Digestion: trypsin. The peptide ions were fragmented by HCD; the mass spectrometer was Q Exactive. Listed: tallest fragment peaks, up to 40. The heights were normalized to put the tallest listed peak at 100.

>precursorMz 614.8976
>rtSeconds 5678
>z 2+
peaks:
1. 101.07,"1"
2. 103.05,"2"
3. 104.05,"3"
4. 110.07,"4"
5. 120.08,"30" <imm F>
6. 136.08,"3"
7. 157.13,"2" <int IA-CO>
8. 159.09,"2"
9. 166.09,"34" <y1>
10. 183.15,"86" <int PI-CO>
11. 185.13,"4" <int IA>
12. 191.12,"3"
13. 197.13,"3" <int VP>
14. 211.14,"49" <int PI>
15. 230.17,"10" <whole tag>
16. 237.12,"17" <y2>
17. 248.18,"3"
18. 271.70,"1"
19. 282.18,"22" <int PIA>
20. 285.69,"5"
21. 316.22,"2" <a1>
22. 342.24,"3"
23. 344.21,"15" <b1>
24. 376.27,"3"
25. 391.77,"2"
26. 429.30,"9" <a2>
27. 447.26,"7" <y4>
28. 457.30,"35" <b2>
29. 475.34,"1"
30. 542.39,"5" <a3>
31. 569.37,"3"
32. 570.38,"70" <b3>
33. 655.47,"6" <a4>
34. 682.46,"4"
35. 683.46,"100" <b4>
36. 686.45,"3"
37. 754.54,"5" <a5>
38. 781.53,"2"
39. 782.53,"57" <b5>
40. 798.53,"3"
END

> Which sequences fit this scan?
(tmt)-NLLLVPIAF (99%)

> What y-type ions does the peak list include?
y1, y2 and y4.